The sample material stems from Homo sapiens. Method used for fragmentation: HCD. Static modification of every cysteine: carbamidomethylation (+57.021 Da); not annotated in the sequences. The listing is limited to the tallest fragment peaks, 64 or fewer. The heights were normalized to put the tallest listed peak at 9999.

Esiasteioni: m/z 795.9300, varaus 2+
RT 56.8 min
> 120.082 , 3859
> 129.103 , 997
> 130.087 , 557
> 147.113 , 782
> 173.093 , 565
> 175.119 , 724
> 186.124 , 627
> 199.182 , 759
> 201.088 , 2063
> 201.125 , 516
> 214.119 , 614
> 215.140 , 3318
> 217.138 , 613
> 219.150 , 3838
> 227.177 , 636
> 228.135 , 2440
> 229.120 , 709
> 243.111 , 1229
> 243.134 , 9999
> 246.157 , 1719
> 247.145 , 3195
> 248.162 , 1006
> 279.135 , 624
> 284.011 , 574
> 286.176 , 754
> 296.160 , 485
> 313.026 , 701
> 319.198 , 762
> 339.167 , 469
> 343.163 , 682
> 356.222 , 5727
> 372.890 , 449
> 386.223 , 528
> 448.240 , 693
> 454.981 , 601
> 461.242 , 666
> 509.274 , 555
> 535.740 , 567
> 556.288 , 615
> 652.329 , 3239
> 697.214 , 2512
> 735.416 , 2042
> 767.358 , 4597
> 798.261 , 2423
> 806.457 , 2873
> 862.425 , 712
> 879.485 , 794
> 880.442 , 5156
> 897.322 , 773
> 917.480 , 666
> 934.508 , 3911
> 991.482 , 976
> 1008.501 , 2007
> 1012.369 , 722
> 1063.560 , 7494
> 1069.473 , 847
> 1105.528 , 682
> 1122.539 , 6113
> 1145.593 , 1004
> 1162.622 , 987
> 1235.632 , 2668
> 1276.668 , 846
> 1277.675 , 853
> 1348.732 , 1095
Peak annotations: 120.082 = imm. F; 129.103 = y1-H2O; 130.087 = y1-NH3; 147.113 = y1; 173.093 = int. AT; 199.182 = int. LL-CO; 201.088 = int. EA; 201.125 = int. LD-CO; 215.140 = a2; 227.177 = int. LL; 228.135 = int. LN; 229.120 = int. LD; 243.111 = int. NQ; 243.134 = b2; 248.162 = y2; 319.198 = y3; 356.222 = b3; 448.240 = y4; 652.329 = y6; 767.358 = y7; 862.425 = y8-H2O; 880.442 = y8; 991.482 = y9-NH3; 1008.501 = y9; 1105.528 = y10-NH3; 1122.539 = y10; 1235.632 = y11
Likeliest peptide: LELLNQLDGFEATK
Estimated confidence: 0.99
Mods: none
Mass error: +9.6 ppm
Bonds covered: 11 of 13
Source protein: 26S proteasome regulatory subunit 8 (PSMC5, P62195)
Position in protein: 274-287
Species: Homo sapiens
Residues whose order the peaks leave open: L1-E2, G9-F10